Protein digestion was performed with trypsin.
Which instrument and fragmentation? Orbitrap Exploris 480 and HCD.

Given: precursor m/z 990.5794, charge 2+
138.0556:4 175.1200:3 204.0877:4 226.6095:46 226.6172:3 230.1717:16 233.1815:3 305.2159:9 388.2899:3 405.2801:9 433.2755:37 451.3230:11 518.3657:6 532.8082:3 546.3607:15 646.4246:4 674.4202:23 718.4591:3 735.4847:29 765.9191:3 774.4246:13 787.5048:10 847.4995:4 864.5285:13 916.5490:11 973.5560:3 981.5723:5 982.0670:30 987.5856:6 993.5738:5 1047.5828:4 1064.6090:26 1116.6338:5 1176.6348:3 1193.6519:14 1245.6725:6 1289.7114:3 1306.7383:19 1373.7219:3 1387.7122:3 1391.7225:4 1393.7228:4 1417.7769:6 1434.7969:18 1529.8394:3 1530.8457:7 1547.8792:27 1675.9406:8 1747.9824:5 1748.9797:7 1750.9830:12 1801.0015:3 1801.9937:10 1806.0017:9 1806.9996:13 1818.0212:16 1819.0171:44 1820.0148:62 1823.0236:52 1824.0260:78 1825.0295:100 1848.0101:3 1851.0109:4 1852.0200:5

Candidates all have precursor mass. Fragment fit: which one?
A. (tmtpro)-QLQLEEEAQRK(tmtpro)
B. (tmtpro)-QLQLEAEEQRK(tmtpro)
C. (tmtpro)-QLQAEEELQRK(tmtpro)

Answer: B

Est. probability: 99%
Fragment matches:
m/z 433.2755: b1
m/z 982.0670: parent-17^2+
m/z 735.4847: y3
m/z 1547.8792: y10
m/z 1064.6090: y6
m/z 674.4202: b3
m/z 1306.7383: y8
m/z 1434.7969: y9
m/z 546.3607: b2
m/z 1193.6519: y7
m/z 864.5285: y4
m/z 916.5490: b5
m/z 451.3230: y1
m/z 787.5048: b4
m/z 305.2159: tag ion
m/z 405.2801: a1
m/z 1530.8457: y10-17
m/z 1245.6725: b8
m/z 1417.7769: y9-17
m/z 987.5856: b6
m/z 518.3657: a2
m/z 1116.6338: b7
m/z 993.5738: y5
m/z 981.5723: parent-18^2+
m/z 1047.5828: y6-17
m/z 646.4246: a3
m/z 847.4995: y4-17
m/z 1176.6348: y7-17
m/z 718.4591: y3-17
m/z 1529.8394: b10
m/z 1289.7114: y8-17
m/z 1373.7219: b9
m/z 532.8082: y6^2+